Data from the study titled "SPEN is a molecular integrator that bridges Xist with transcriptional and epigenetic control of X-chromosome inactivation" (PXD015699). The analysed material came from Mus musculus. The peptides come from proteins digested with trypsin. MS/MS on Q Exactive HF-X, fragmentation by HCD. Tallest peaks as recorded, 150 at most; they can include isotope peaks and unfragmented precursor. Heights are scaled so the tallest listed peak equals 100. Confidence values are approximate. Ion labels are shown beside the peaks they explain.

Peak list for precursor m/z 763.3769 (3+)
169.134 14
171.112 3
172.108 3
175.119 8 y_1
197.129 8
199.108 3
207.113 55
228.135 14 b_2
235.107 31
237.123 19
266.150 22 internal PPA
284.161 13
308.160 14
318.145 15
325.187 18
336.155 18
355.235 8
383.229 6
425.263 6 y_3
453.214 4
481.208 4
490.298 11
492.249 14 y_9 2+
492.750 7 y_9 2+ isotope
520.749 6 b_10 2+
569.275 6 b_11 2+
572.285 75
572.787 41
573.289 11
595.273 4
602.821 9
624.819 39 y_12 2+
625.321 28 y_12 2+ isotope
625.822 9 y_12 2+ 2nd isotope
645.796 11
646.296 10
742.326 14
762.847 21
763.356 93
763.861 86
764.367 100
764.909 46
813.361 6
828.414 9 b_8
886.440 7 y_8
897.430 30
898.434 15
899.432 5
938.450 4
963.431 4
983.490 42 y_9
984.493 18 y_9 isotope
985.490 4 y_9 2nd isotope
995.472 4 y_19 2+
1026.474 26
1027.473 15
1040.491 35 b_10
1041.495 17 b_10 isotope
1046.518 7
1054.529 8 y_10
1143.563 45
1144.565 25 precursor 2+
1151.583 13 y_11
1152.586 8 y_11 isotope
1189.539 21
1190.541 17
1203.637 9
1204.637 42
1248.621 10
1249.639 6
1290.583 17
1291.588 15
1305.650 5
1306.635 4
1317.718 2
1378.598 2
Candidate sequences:
#1 NLAPHHASPDPPAPTSASDLHR, 0.90
Chemical formula: C98H150N32O32
Theoretical neutral mass: 2287.1094 Da
Error: -0.2 ppm
Share of listed intensity explained: 25%
Bonds covered: 10 of 21
From protein: Nuclear receptor corepressor 2 (Ncor2, Q9WU42)
Residues: 1956-1977
Organism: Mus musculus
Measured neutral mass: 2287.109 Da
Looks chimeric with: SFTYEYEDSKQK (2+), giving 235.107 b_2 | 336.155 b_3 | 490.298 y_4 | 897.430 y_7 | 1026.474 y_8 | 1189.539 y_9 | 1290.583 y_10